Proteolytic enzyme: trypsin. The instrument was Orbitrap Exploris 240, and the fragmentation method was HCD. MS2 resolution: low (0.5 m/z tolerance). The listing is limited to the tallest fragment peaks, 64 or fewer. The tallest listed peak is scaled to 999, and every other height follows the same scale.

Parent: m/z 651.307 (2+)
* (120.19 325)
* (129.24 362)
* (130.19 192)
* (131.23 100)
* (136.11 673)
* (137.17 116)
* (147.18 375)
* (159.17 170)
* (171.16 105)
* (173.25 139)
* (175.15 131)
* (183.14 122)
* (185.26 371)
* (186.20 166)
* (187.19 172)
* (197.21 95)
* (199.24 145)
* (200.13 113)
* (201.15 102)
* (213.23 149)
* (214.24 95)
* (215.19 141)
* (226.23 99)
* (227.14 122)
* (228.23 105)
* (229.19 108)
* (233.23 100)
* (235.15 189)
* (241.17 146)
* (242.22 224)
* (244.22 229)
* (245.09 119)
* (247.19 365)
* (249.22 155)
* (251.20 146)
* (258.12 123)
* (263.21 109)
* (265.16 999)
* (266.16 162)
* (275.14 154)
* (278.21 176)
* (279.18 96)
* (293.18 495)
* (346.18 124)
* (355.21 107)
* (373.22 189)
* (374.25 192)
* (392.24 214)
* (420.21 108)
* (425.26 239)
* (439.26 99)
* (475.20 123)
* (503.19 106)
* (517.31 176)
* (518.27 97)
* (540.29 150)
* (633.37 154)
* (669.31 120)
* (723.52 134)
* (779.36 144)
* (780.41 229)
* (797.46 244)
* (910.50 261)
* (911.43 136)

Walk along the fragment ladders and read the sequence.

The precursor's neutral mass is 1300.599 Da, given m/z 651.307 and charge 2+.

With water plus a proton (19.018) as the starting point, the y ladder from the C-terminus reads:
y1 147.18: +128.16 = K/Q
y2 278.21: +131.03 = M
y3 425.26: +147.05 = F
y4 540.29: +115.03 = D
y5 669.31: +129.02 = E
y6 797.46: +128.15 = K/Q
y7 910.50: +113.04 = L/I
Remaining mass between the last y ion and MH+: 391.11 = a stretch of undetermined residues

b series, N-terminal residue first, counted from a proton (1.007):
b2 293.18: +292.17 = a gap that may be E + Y (this step gives no order)
b3 392.24: +99.06 = V
b5 633.37: +241.13 = a gap that may be K/Q + L/I (this step gives no order)

So far the sequence reads [292.17]VL(K/Q)EDFM(K/Q), with masses in place of the unread parts. I and L are not distinguished.

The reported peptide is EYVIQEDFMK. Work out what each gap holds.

EY accounts for the 292.17 gap (calc. 292.106).
Total: 1300.601 Da calculated, 1300.599 Da from the precursor.

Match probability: 0.99
Peaks accounted for:
265.16	a2
136.11	imm. Y
293.18	b2
147.18	y1
129.24	y1-H2O
120.19	imm. F
910.50	y7
797.46	y6
425.26	y3
780.41	y6-NH3
392.24	b3
374.25	b3-H2O
278.21	y2
275.14	b2-H2O
633.37	b5
540.29	y4
779.36	y6-H2O
911.43	y7 M+1
669.31	y5